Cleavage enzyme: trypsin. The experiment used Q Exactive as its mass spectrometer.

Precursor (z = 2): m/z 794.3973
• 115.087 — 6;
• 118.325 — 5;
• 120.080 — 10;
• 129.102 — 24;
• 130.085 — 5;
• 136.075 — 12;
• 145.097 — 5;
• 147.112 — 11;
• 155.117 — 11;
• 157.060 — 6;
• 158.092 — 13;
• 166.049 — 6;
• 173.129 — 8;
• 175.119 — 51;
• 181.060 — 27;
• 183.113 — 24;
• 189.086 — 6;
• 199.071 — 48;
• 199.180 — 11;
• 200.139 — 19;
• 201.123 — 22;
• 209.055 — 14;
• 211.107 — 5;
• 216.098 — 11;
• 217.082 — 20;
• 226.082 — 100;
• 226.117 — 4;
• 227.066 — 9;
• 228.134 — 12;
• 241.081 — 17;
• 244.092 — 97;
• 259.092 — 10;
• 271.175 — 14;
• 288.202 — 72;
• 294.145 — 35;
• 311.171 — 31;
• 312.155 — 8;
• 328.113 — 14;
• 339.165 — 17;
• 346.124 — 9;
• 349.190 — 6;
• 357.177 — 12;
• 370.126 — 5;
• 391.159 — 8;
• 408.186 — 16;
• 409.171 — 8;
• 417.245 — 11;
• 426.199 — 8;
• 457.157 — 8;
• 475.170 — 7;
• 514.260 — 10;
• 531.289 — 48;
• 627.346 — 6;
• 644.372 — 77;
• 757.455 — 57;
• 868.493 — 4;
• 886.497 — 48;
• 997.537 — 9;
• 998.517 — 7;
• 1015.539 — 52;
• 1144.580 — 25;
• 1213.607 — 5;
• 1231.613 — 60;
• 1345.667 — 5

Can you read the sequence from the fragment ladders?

Neutral precursor mass: 1586.780 Da, from m/z 794.3973 at charge 2+.

With water plus a proton (19.018) as the starting point, the y ladder from the C-terminus reads:
y1 175.119: +156.101 = R
y2 288.202: +113.083 = L/I
y3 417.245: +129.043 = E
y4 531.289: +114.044 = N
y5 644.372: +113.083 = L/I
y6 757.455: +113.083 = L/I
y7 886.497: +129.042 = E
y8 1015.539: +129.042 = E
y9 1144.580: +129.041 = E
y10 1231.613: +87.033 = S
MH+ - last y ion: 356.17 = a gap of unknown composition

The b series is read from the N-terminus and starts from a proton (1.007):
b2 244.092: +243.085 = a mass that would fit D + Q, or E + N, or G + W
b3 357.177: +113.085 = L/I

These singly charged ions give only part of the sequence: {243.085}LSEEELLNELR. Each L may be isoleucine.

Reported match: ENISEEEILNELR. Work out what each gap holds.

243.085 Da is EN, whose residues add up to 243.086.
Whole peptide: calculated 1586.779 Da, measured 1586.780.

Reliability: high, 99%
Peaks accounted for:
* 158.09 = y1-NH3
* 173.13 = internal IS-CO
* 175.12 = y1
* 183.11 = internal IS-H2O
* 189.09 = internal SE-CO
* 199.07 = internal SE-H2O
* 200.14 = internal NI-CO
* 201.12 = internal IS
* 216.10 = a2
* 217.08 = internal SE
* 226.08 = b2-H2O
* 227.07 = b2-NH3
* 228.13 = internal NI
* 241.08 = internal EE-H2O
* 244.09 = b2
* 259.09 = internal EE
* 271.18 = y2-NH3
* 288.20 = y2
* 328.11 = internal SEE-H2O
* 339.17 = b3-H2O
* 346.12 = internal SEE
* 357.18 = b3
* 417.25 = y3
* 426.20 = b4-H2O
* 475.17 = internal SEEE
* 514.26 = y4-NH3
* 531.29 = y4
* 627.35 = y5-NH3
* 644.37 = y5
* 757.46 = y6
* 868.49 = y7-H2O
* 886.50 = y7
* 997.54 = y8-H2O
* 998.52 = y8-NH3
* 1015.54 = y8
* 1144.58 = y9
* 1213.61 = y10-H2O
* 1231.61 = y10